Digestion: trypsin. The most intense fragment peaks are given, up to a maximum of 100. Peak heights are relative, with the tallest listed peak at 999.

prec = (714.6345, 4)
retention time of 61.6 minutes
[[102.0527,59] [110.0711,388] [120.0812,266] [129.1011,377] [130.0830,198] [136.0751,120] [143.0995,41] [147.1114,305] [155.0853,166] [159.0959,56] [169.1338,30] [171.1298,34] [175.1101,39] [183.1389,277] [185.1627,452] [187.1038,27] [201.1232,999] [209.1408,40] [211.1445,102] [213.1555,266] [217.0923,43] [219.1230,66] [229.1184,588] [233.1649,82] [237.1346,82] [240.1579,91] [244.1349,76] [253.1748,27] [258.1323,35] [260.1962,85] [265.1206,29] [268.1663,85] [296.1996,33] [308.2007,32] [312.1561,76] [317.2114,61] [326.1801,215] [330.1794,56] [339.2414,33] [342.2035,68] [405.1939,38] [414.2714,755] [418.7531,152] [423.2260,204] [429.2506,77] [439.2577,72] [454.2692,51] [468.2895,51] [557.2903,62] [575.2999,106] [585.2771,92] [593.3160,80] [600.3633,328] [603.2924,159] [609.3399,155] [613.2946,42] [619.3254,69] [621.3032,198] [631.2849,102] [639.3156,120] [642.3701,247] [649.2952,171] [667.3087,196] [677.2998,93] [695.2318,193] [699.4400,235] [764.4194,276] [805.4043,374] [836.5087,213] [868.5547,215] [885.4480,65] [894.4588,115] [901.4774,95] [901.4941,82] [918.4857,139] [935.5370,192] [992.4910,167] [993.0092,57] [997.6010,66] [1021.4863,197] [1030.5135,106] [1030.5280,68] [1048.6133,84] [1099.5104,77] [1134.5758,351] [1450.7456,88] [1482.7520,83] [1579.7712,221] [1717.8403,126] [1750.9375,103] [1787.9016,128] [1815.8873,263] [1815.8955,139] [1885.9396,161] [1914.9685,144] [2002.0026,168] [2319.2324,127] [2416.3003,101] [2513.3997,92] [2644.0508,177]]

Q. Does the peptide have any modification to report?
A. The answer is no.

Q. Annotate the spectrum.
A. Imm-H at 110.0711, y(1)-18 at 129.1011, Imm-Y at 136.0751, y(1) at 147.1114, a(2) at 201.1232, b(2) at 229.1184, y(2) at 260.1962, int(PGI) at 268.1663, b(3) at 342.2035, y(4) at 414.2714, y(8)(2+) at 418.7531, int(PPLD) at 423.2260, b(4) at 439.2577, y(9)(2+) at 468.2895, y(6) at 600.3633, y(7) at 699.4400, b(7) at 764.4194, y(8) at 836.5087, y(15) at 1750.9375, b(17)-18 at 2002.0026

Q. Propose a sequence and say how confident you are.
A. DLIPPLDILDHEKEYEVHVSVPGIK (99%)